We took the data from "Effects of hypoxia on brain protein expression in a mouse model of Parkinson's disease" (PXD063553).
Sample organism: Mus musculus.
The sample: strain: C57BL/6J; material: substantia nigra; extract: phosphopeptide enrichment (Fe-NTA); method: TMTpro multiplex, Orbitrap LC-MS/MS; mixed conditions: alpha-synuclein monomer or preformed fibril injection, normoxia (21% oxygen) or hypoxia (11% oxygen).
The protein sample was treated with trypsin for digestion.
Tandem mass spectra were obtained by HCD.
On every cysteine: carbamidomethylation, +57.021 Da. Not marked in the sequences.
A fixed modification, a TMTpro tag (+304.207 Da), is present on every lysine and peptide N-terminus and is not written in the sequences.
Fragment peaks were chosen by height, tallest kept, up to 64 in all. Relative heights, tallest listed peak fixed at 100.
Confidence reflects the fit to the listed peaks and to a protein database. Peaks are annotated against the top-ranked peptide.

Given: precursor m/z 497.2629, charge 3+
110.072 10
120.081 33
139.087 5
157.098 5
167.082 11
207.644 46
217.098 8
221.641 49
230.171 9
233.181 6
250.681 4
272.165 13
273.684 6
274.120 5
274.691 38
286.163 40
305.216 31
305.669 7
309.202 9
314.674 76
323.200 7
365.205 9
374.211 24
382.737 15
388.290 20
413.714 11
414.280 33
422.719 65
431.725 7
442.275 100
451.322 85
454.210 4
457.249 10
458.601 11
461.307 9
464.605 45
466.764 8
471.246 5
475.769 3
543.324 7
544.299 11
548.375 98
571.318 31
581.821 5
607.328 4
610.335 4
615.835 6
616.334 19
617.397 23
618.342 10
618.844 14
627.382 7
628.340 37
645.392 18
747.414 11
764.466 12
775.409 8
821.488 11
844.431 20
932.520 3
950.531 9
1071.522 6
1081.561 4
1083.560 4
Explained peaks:
451.322: y1
548.375: y2
274.691: y2++
431.725: y4++
442.275: b1
221.641: b1++
571.318: b2
286.163: b2++
628.340: b3
314.674: b3++
775.409: b4
617.397: y3-H3PO4
309.202: y3-H3PO4++
764.466: y4-H3PO4
382.737: y4-H3PO4++
821.488: y5-H3PO4
950.531: y6-H3PO4
475.769: y6-H3PO4++
610.335: b3-H2O
305.669: b3-H2O++
844.431: b5-H3PO4
422.719: b5-H3PO4++
471.246: b6-H3PO4++
414.280: a1
543.324: a2
747.414: a4
464.605: parent-H3PO4+++
110.072: immonium H
120.081: immonium F
305.216: intact tag
Suggested sequence: HEGFS(+79.97)PK (0.99)
Modifications: phosphorylation on S5; Formula: C52[13C]14H103N12[15N]4O20P; Calculated monoisotopic mass: 1488.7623 Da; Mass error: +3.0 ppm; Explained intensity: 73%; From protein: Sterile alpha motif domain-containing protein 14 (Samd14, Q8K070); Position in protein: 263-269; Species: Mus musculus; Measured neutral mass: 1488.767 Da; Residues whose order the peaks leave open: none